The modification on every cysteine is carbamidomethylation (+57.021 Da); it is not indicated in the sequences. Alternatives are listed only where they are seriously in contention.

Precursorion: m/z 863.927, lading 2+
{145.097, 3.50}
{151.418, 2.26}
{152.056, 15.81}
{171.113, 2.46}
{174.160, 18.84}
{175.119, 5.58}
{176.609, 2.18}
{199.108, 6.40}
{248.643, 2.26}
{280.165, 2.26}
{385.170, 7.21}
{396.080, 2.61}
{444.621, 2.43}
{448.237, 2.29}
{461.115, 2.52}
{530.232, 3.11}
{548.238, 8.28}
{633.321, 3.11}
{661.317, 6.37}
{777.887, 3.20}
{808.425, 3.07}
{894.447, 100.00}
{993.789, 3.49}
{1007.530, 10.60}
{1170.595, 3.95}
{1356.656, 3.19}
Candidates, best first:
  TAPTGEYLPSGSFMIR (0.90)
Elemental formula: C77H119N19O24S; Monoisotopic mass: 1725.8396 Da; Cleavages seen: 6 of 15; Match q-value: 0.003; Protein: Nuclear export mediator factor NEMF (CELE_Y82E9BR.18, Q9BKR5); Protein positions: 588-603; Protein's organism: Caenorhabditis elegans; Measured neutral mass: 1725.839 Da
Interpreted peaks:
175.119: y_1 +R
894.447: y_8
1007.530: y_9 +L
1170.595: y_10 +Y
1356.656: y_12 +GE
777.887: y_14^2 +PT
145.097: a_2
171.113: internal PT-28
199.108: internal PT
385.170: internal PTGE
661.317: internal PTGEYL

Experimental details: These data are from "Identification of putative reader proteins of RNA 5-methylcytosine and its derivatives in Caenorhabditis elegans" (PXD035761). Biological source: Caenorhabditis elegans. Whole-worm lysate pulldown with biotinylated modified RNA baits; TCEP reduction, iodoacetamide alkylation, Lys-C/trypsin digestion, C18 desalting; nano RP-LC (50 cm EASY-Spray C18, 4 h gradient) on Q Exactive, DDA top-15 HCD; MaxQuant, iBAQ. Recorded for this sample: material: whole worm lysate, RNA bait pulldown; time: gravid adult; medium: NGM plates with E. coli HB101. Proteolysis was carried out with trypsin. Instrument used: Q Exactive. Multiply charged fragments may be listed at their singly charged m/z, since the data were charge-deconvoluted.